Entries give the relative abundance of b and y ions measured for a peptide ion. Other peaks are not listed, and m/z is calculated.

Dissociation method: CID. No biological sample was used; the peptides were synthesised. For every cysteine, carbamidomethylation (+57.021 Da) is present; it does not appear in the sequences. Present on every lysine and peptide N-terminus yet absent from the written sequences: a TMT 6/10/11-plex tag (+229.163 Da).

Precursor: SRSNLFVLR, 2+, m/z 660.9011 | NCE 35
mz: 288.203 | intensity: 60 | assignment: y2
mz: 317.202 | intensity: 40 | assignment: b1
mz: 337.693 | intensity: 40 | assignment: b4^2
mz: 387.271 | intensity: 60 | assignment: y3
mz: 394.235 | intensity: 40 | assignment: b5^2
mz: 467.769 | intensity: 330 | assignment: b6^2
mz: 473.303 | intensity: 130 | assignment: b2
mz: 502.804 | intensity: 50 | assignment: y8^2
mz: 517.303 | intensity: 649 | assignment: b7^2
mz: 534.340 | intensity: 90 | assignment: y4
mz: 560.335 | intensity: 90 | assignment: b3
mz: 573.845 | intensity: 599 | assignment: b8^2
mz: 674.378 | intensity: 70 | assignment: b4
mz: 761.467 | intensity: 80 | assignment: y6
mz: 787.462 | intensity: 60 | assignment: b5
mz: 848.499 | intensity: 350 | assignment: y7
mz: 934.531 | intensity: 180 | assignment: b6
mz: 1004.600 | intensity: 40 | assignment: y8
mz: 1033.599 | intensity: 310 | assignment: b7
mz: 1146.683 | intensity: 999 | assignment: b8

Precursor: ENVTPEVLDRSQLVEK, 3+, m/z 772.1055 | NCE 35
mz: 359.213 | intensity: 170 | assignment: b1
mz: 376.276 | intensity: 360 | assignment: y1
mz: 466.784 | intensity: 20 | assignment: y6^2
mz: 473.256 | intensity: 260 | assignment: b2
mz: 505.318 | intensity: 300 | assignment: y2
mz: 544.835 | intensity: 999 | assignment: y7^2
mz: 572.324 | intensity: 270 | assignment: b3
mz: 602.348 | intensity: 70 | assignment: y8^2
mz: 604.387 | intensity: 280 | assignment: y3
mz: 658.890 | intensity: 70 | assignment: y9^2
mz: 673.372 | intensity: 509 | assignment: b4
mz: 691.878 | intensity: 130 | assignment: b10^2
mz: 708.425 | intensity: 819 | assignment: y10^2
mz: 717.471 | intensity: 250 | assignment: y4
mz: 735.393 | intensity: 80 | assignment: b11^2
mz: 799.423 | intensity: 120 | assignment: b12^2
mz: 821.472 | intensity: 579 | assignment: y12^2
mz: 845.529 | intensity: 70 | assignment: y5
mz: 855.965 | intensity: 100 | assignment: b13^2
mz: 871.996 | intensity: 250 | assignment: y13^2
mz: 899.467 | intensity: 390 | assignment: b6
mz: 905.499 | intensity: 150 | assignment: b14^2
mz: 921.530 | intensity: 190 | assignment: y14^2
mz: 932.561 | intensity: 280 | assignment: y6
mz: 970.020 | intensity: 270 | assignment: b15^2
mz: 978.552 | intensity: 589 | assignment: y15^2
mz: 998.536 | intensity: 180 | assignment: b7
mz: 1088.662 | intensity: 90 | assignment: y7
mz: 1111.620 | intensity: 80 | assignment: b8
mz: 1203.689 | intensity: 10 | assignment: y8
mz: 1226.647 | intensity: 350 | assignment: b9
mz: 1316.774 | intensity: 10 | assignment: y9
mz: 1641.937 | intensity: 30 | assignment: y12

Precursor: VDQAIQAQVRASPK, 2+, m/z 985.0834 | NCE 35
mz: 329.239 | intensity: 40 | assignment: b1
mz: 376.276 | intensity: 100 | assignment: y1
mz: 444.266 | intensity: 320 | assignment: b2
mz: 473.328 | intensity: 250 | assignment: y2
mz: 543.335 | intensity: 20 | assignment: y8^2
mz: 560.361 | intensity: 50 | assignment: y3
mz: 572.324 | intensity: 140 | assignment: b3
mz: 607.364 | intensity: 20 | assignment: y9^2
mz: 631.398 | intensity: 80 | assignment: y4
mz: 643.361 | intensity: 250 | assignment: b4
mz: 663.906 | intensity: 20 | assignment: y10^2
mz: 669.888 | intensity: 70 | assignment: b10^2
mz: 699.425 | intensity: 30 | assignment: y11^2
mz: 705.407 | intensity: 20 | assignment: b11^2
mz: 748.923 | intensity: 50 | assignment: b12^2
mz: 756.445 | intensity: 190 | assignment: b5
mz: 763.454 | intensity: 999 | assignment: y12^2
mz: 787.499 | intensity: 120 | assignment: y5
mz: 797.449 | intensity: 30 | assignment: b13^2
mz: 820.968 | intensity: 120 | assignment: y13^2
mz: 884.504 | intensity: 170 | assignment: b6
mz: 886.567 | intensity: 110 | assignment: y6
mz: 955.541 | intensity: 210 | assignment: b7
mz: 1014.626 | intensity: 80 | assignment: y7
mz: 1083.600 | intensity: 80 | assignment: b8
mz: 1085.663 | intensity: 180 | assignment: y8
mz: 1182.668 | intensity: 70 | assignment: b9
mz: 1213.721 | intensity: 200 | assignment: y9
mz: 1326.806 | intensity: 90 | assignment: y10
mz: 1338.769 | intensity: 30 | assignment: b10
mz: 1397.843 | intensity: 50 | assignment: y11
mz: 1409.806 | intensity: 30 | assignment: b11
mz: 1496.838 | intensity: 100 | assignment: b12
mz: 1525.901 | intensity: 180 | assignment: y12
mz: 1593.891 | intensity: 20 | assignment: b13
mz: 1640.928 | intensity: 90 | assignment: y13

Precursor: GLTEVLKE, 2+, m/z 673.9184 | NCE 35
mz: 287.192 | intensity: 434 | assignment: b1
mz: 359.239 | intensity: 87 | assignment: y4^2
mz: 400.276 | intensity: 478 | assignment: b2
mz: 474.284 | intensity: 87 | assignment: y6^2
mz: 501.323 | intensity: 304 | assignment: b3
mz: 505.318 | intensity: 652 | assignment: y2
mz: 618.402 | intensity: 956 | assignment: y3
mz: 630.366 | intensity: 999 | assignment: b4
mz: 717.471 | intensity: 521 | assignment: y4
mz: 729.434 | intensity: 521 | assignment: b5
mz: 842.518 | intensity: 391 | assignment: b6
mz: 846.513 | intensity: 217 | assignment: y5
mz: 947.561 | intensity: 391 | assignment: y6
mz: 1060.645 | intensity: 87 | assignment: y7

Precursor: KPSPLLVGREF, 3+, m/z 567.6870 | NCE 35
mz: 294.218 | intensity: 558 | assignment: b1^2
mz: 295.129 | intensity: 147 | assignment: y2
mz: 342.744 | intensity: 88 | assignment: b2^2
mz: 386.260 | intensity: 558 | assignment: b3^2
mz: 434.786 | intensity: 59 | assignment: b4^2
mz: 465.774 | intensity: 176 | assignment: y8^2
mz: 491.328 | intensity: 999 | assignment: b5^2
mz: 508.251 | intensity: 235 | assignment: y4
mz: 509.290 | intensity: 59 | assignment: y9^2
mz: 547.871 | intensity: 735 | assignment: b6^2
mz: 557.816 | intensity: 500 | assignment: y10^2
mz: 587.428 | intensity: 382 | assignment: b1
mz: 597.405 | intensity: 617 | assignment: b7^2
mz: 607.320 | intensity: 382 | assignment: y5
mz: 625.915 | intensity: 206 | assignment: b8^2
mz: 703.966 | intensity: 29 | assignment: b9^2
mz: 720.404 | intensity: 441 | assignment: y6
mz: 771.513 | intensity: 294 | assignment: b3
mz: 833.488 | intensity: 88 | assignment: y7
mz: 930.541 | intensity: 500 | assignment: y8
mz: 981.650 | intensity: 29 | assignment: b5
mz: 1017.573 | intensity: 59 | assignment: y9
mz: 1114.625 | intensity: 617 | assignment: y10

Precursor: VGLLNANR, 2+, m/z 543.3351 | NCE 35
mz: 175.119 | intensity: 170 | assignment: y1
mz: 237.625 | intensity: 10 | assignment: y4^2
mz: 289.162 | intensity: 30 | assignment: y2
mz: 329.239 | intensity: 400 | assignment: b1
mz: 360.199 | intensity: 70 | assignment: y3
mz: 386.260 | intensity: 180 | assignment: b2
mz: 474.242 | intensity: 120 | assignment: y4
mz: 499.344 | intensity: 549 | assignment: b3
mz: 587.326 | intensity: 220 | assignment: y5
mz: 612.428 | intensity: 490 | assignment: b4
mz: 700.410 | intensity: 110 | assignment: y6
mz: 726.471 | intensity: 420 | assignment: b5
mz: 757.432 | intensity: 999 | assignment: y7
mz: 797.508 | intensity: 320 | assignment: b6
mz: 911.551 | intensity: 480 | assignment: b7

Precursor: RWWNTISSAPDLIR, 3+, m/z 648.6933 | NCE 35
mz: 286.679 | intensity: 10 | assignment: b2^2
mz: 288.203 | intensity: 10 | assignment: y2
mz: 307.187 | intensity: 20 | assignment: y5^2
mz: 386.271 | intensity: 30 | assignment: b1
mz: 401.287 | intensity: 330 | assignment: y3
mz: 429.738 | intensity: 20 | assignment: y8^2
mz: 436.740 | intensity: 30 | assignment: b4^2
mz: 486.280 | intensity: 50 | assignment: y9^2
mz: 487.264 | intensity: 200 | assignment: b5^2
mz: 516.314 | intensity: 30 | assignment: y4
mz: 536.803 | intensity: 30 | assignment: y10^2
mz: 543.806 | intensity: 120 | assignment: b6^2
mz: 572.351 | intensity: 60 | assignment: b2
mz: 587.322 | intensity: 140 | assignment: b7^2
mz: 593.825 | intensity: 20 | assignment: y11^2
mz: 613.367 | intensity: 350 | assignment: y5
mz: 630.838 | intensity: 519 | assignment: b8^2
mz: 666.357 | intensity: 140 | assignment: b9^2
mz: 684.404 | intensity: 80 | assignment: y6
mz: 686.865 | intensity: 20 | assignment: y12^2
mz: 714.883 | intensity: 30 | assignment: b10^2
mz: 758.430 | intensity: 30 | assignment: b3
mz: 771.436 | intensity: 150 | assignment: y7
mz: 772.396 | intensity: 999 | assignment: b11^2
mz: 779.904 | intensity: 40 | assignment: y13^2
mz: 828.938 | intensity: 270 | assignment: b12^2
mz: 858.468 | intensity: 370 | assignment: y8
mz: 872.473 | intensity: 40 | assignment: b4
mz: 885.480 | intensity: 120 | assignment: b13^2
mz: 971.552 | intensity: 60 | assignment: y9
mz: 973.521 | intensity: 20 | assignment: b5
mz: 1072.600 | intensity: 30 | assignment: y10
mz: 1086.605 | intensity: 20 | assignment: b6
mz: 1260.669 | intensity: 10 | assignment: b8
mz: 1331.706 | intensity: 20 | assignment: b9

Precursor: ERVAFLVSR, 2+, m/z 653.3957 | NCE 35
mz: 262.151 | intensity: 80 | assignment: y2
mz: 343.213 | intensity: 50 | assignment: b4^2
mz: 346.708 | intensity: 10 | assignment: y6^2
mz: 359.213 | intensity: 180 | assignment: b1
mz: 361.219 | intensity: 60 | assignment: y3
mz: 396.242 | intensity: 10 | assignment: y7^2
mz: 416.748 | intensity: 90 | assignment: b5^2
mz: 473.290 | intensity: 390 | assignment: b6^2
mz: 474.303 | intensity: 879 | assignment: y4
mz: 515.314 | intensity: 240 | assignment: b2
mz: 522.824 | intensity: 440 | assignment: b7^2
mz: 566.340 | intensity: 490 | assignment: b8^2
mz: 614.382 | intensity: 430 | assignment: b3
mz: 621.372 | intensity: 999 | assignment: y5
mz: 685.419 | intensity: 70 | assignment: b4
mz: 692.409 | intensity: 200 | assignment: y6
mz: 791.477 | intensity: 450 | assignment: y7
mz: 832.488 | intensity: 150 | assignment: b5
mz: 945.572 | intensity: 170 | assignment: b6
mz: 947.578 | intensity: 150 | assignment: y8
mz: 1044.640 | intensity: 260 | assignment: b7
mz: 1131.672 | intensity: 609 | assignment: b8

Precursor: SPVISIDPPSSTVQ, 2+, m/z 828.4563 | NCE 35
mz: 317.202 | intensity: 34 | assignment: b1
mz: 434.225 | intensity: 34 | assignment: y4
mz: 513.323 | intensity: 102 | assignment: b3
mz: 618.309 | intensity: 34 | assignment: y6
mz: 626.407 | intensity: 386 | assignment: b4
mz: 713.440 | intensity: 148 | assignment: b5
mz: 715.362 | intensity: 908 | assignment: y7
mz: 941.551 | intensity: 999 | assignment: b7
mz: 943.473 | intensity: 34 | assignment: y9
mz: 1030.505 | intensity: 329 | assignment: y10
mz: 1038.603 | intensity: 23 | assignment: b8
mz: 1143.589 | intensity: 79 | assignment: y11
mz: 1222.688 | intensity: 34 | assignment: b10
mz: 1309.720 | intensity: 23 | assignment: b11
mz: 1339.710 | intensity: 45 | assignment: y13
mz: 1410.768 | intensity: 45 | assignment: b12
mz: 1509.836 | intensity: 79 | assignment: b13

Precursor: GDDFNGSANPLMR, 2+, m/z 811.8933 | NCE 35
mz: 287.192 | intensity: 40 | assignment: b1
mz: 306.159 | intensity: 20 | assignment: y2
mz: 402.219 | intensity: 330 | assignment: b2
mz: 419.243 | intensity: 30 | assignment: y3
mz: 516.296 | intensity: 210 | assignment: y4
mz: 517.246 | intensity: 959 | assignment: b3
mz: 611.288 | intensity: 50 | assignment: y11^2
mz: 630.339 | intensity: 50 | assignment: y5
mz: 664.314 | intensity: 90 | assignment: b4
mz: 701.376 | intensity: 50 | assignment: y6
mz: 778.357 | intensity: 180 | assignment: b5
mz: 788.408 | intensity: 130 | assignment: y7
mz: 835.378 | intensity: 80 | assignment: b6
mz: 845.430 | intensity: 170 | assignment: y8
mz: 922.410 | intensity: 90 | assignment: b7
mz: 959.473 | intensity: 130 | assignment: y9
mz: 993.448 | intensity: 130 | assignment: b8
mz: 1106.541 | intensity: 999 | assignment: y10
mz: 1107.490 | intensity: 969 | assignment: b9
mz: 1204.543 | intensity: 40 | assignment: b10
mz: 1221.568 | intensity: 300 | assignment: y11
mz: 1317.627 | intensity: 80 | assignment: b11
mz: 1336.595 | intensity: 40 | assignment: y12
mz: 1448.668 | intensity: 120 | assignment: b12